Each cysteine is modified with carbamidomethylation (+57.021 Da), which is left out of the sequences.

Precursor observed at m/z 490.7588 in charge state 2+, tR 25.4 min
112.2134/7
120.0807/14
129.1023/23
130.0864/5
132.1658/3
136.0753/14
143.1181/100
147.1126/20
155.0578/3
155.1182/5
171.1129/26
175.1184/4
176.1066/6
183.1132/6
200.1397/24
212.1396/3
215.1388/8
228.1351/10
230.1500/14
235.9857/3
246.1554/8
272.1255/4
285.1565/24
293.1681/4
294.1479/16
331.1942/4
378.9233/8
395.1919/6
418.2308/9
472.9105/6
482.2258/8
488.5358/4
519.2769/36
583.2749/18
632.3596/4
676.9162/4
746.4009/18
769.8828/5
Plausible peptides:
#1 GLNITSTM(+15.99)K, 99%
Mods: oxidation on M8
Intensity explained: 76%
Bonds covered: 7 of 8
Neutral mass: 979.503 Da
Matched peaks: y1-H2O 129.1023, y1-NH3 130.0864, a2 143.1181, y1 147.1126, b2 171.1129, internal-LN-CO 200.1397, internal-IT 215.1388, internal-LN 228.1351, y2-CH4SO 230.1500, b3 285.1565, y2 294.1479, y3 395.1919, y4-CH4SO 418.2308, y4 482.2258, y5-CH4SO 519.2769, y5 583.2749, y6-CH4SO 632.3596, y7-CH4SO 746.4009

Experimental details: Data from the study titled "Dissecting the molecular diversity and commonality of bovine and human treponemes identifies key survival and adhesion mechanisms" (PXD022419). The sample: organism: Treponema pedis; material: cell pellet. Digestion enzyme: trypsin. The instrument used was Q Exactive.